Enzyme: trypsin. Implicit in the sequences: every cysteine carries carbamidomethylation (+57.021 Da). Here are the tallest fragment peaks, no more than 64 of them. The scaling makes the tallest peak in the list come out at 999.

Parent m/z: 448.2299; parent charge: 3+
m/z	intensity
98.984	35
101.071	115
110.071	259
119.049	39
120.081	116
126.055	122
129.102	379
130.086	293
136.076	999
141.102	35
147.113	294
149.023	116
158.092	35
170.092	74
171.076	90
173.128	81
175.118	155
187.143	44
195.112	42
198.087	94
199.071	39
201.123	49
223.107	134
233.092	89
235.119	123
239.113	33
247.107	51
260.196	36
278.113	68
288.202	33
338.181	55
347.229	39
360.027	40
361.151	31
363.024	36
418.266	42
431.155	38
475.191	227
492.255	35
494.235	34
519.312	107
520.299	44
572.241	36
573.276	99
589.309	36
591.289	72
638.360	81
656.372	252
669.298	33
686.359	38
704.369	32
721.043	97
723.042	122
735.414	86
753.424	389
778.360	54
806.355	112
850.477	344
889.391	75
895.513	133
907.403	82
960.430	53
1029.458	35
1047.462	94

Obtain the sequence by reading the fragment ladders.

Since the precursor at m/z 448.2299 has charge 3+, its neutral mass is 1341.668 Da.

Start at 19.018 (water plus a proton) and follow the y series from the C-terminus:
y1 147.113: +128.095 = K
y2 260.196: +113.083 = L/I
y3 347.229: +87.033 = S
y4 418.266: +71.037 = A
y5 519.312: +101.046 = T
y6 656.372: +137.060 = H
y7 753.424: +97.052 = P
y8 850.477: +97.053 = P
Gap from the last y ion to MH+: 492.20 = an unread stretch

Reading, N- to C-terminus: {492.20}PPHTASLK (unresolved stretches are given as masses). Leu and Ile weigh the same, so both are written L.

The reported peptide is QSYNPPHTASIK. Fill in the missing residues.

492.20 Da is QSYN, whose residues add up to 492.197.
Total: 1341.668 Da calculated, 1341.668 Da from the precursor.

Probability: 0.99
Fragment ions: a1+ 101.071; H immonium 110.071; y1-H2O+ 129.102; y1-NH3+ 130.086; Y immonium 136.076; y1+ 147.113; int(PP) 195.112; b2-H2O+ 198.087; b2-NH3+ 199.071; y4-NH3++ 201.123; int(PH) 235.119; int(HT) 239.113; y2+ 260.196; int(YN) 278.113; y3+ 347.229; b3-H2O+ 361.151; y4+ 418.266; b4-H2O+ 475.191; int(PHTAS) 494.235; y5+ 519.312; b5-H2O+ 572.241; int(PPHTAS) 591.289; y6-H2O+ 638.360; y6+ 656.372; b6-H2O+ 669.298; y7-H2O+ 735.414; y7+ 753.424; b7-H2O+ 806.355; y8+ 850.477; b8-H2O+ 907.403